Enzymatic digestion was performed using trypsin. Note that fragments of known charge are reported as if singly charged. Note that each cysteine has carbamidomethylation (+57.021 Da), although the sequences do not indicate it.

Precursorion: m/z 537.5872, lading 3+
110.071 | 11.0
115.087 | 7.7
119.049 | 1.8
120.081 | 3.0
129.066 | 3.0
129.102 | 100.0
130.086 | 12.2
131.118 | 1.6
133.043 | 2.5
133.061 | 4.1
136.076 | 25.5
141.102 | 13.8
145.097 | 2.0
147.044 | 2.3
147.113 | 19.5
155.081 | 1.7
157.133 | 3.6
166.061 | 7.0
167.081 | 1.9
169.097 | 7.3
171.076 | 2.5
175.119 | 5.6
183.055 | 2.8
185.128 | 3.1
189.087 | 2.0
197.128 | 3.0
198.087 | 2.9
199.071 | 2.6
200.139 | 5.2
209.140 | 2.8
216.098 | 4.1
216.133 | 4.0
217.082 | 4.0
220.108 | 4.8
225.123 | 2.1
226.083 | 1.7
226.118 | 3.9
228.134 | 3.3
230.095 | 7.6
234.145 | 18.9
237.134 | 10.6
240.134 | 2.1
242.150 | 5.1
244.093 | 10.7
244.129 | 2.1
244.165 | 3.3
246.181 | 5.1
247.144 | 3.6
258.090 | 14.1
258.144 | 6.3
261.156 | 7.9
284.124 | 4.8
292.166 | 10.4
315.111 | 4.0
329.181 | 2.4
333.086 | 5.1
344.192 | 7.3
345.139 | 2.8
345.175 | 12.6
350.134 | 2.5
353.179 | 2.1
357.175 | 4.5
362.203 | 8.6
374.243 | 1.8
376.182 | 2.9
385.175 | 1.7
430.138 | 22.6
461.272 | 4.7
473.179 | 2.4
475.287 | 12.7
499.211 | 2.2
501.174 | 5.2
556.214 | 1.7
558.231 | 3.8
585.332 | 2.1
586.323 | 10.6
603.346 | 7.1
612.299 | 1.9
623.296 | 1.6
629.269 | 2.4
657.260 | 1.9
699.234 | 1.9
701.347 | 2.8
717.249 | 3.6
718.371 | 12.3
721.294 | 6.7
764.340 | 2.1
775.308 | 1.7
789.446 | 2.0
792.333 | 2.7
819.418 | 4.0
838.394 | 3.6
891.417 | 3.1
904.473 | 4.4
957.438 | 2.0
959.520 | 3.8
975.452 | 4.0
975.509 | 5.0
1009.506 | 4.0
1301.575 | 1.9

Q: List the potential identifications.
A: YKPCGDATDQLQSK
Match confidence: confident, 99%
Other possibilities: n/a

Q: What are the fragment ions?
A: 147.113: y1, 234.145: y2, 362.203: y3, 475.287: y4, 603.346: y5, 718.371: y6, 819.418: y7, 292.166: b2, 721.294: b6, 792.333: b7, 129.102: y1-H2O, 130.086: y1-NH3, 216.133: y2-H2O, 344.192: y3-H2O, 345.175: y3-NH3, 585.332: y5-H2O, 586.323: y5-NH3, 701.347: y6-NH3, 1301.575: y12-H2O, 775.308: b7-NH3, 764.340: a7, 244.093: internal-GDA, 315.111: internal-PCG, 329.181: internal-LQS, 333.086: internal-CGD, 345.139: internal-TDQ, 357.175: internal-DQL, 430.138: internal-PCGD, 501.174: internal-PCGDA, 133.043: imm. C(cam), 136.076: imm. Y

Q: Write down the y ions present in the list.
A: y1, y2, y3, y4, y5, y6 and y7.

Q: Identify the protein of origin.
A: Septin-7 isoform X6 (LOC118274980, A0A9R0DXV4, Spodoptera frugiperda), residues 21 to 34.

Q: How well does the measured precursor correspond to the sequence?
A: Theoretical m/z 537.5875; mass error -0.5 ppm.